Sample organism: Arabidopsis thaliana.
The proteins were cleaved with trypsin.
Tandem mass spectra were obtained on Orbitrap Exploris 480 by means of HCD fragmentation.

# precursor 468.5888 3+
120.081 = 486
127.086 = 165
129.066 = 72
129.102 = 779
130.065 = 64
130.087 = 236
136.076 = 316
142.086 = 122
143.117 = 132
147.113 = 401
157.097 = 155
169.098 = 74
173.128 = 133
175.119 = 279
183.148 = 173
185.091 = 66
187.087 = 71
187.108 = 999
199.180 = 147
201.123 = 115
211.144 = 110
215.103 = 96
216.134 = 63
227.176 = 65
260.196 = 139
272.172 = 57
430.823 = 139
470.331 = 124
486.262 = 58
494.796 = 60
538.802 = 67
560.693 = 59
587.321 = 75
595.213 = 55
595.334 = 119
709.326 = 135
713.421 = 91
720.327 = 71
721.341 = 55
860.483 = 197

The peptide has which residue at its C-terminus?
K, that is, lysine.

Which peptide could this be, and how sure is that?
DVNSKFENPILK (confidence 99%)

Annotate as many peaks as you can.
147.113 y1; 260.196 y2; 470.331 y4; 713.421 y6; 860.483 y7; 494.796 y8++; 595.334 y10++; 215.103 b2; 129.102 y1-H2O; 130.087 y1-NH3; 187.108 a2; 183.148 int PI-CO; 199.180 int IL-CO; 211.144 int PI; 216.134 int SK; 227.176 int IL; 120.081 immonium F